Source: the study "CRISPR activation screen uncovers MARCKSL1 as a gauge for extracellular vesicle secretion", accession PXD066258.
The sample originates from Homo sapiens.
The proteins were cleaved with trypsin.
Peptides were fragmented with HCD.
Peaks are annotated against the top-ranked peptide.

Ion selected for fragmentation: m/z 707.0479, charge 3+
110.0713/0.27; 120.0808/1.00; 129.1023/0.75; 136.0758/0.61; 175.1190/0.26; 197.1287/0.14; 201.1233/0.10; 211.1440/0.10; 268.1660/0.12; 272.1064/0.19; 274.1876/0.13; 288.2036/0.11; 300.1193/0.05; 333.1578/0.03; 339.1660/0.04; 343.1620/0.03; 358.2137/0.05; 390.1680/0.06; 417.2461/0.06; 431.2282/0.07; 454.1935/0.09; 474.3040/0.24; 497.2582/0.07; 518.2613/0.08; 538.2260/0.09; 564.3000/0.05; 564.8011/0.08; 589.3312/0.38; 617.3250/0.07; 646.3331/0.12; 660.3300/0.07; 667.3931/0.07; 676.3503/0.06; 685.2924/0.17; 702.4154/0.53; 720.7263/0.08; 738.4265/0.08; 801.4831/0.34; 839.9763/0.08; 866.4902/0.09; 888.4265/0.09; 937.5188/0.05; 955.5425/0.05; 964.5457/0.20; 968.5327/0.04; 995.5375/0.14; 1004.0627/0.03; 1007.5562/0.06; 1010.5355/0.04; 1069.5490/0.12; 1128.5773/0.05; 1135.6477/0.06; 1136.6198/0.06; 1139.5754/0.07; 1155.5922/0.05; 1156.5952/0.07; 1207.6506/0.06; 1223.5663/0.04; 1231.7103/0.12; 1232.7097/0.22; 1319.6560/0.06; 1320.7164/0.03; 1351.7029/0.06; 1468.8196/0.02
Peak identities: y1 +R = 175.1190, y2 +V = 274.1876, y4 +SI = 474.3040, y5 +D = 589.3312, y6 +I = 702.4154, y7 +V = 801.4831, y8 +Y = 964.5457, y11 +PGL = 1231.7103, b2 +C(pyrocam)K = 272.1064, b7 = 888.4265, b10 +PGL = 1155.5922, int. PGL = 268.1660, int. PEY = 390.1680, int. PGLY = 431.2282, int. KPEY = 518.2613, immonium Y = 136.0758
Candidate: C(pyrocam)KPEYKVPGLYVIDSIVR, probability 75%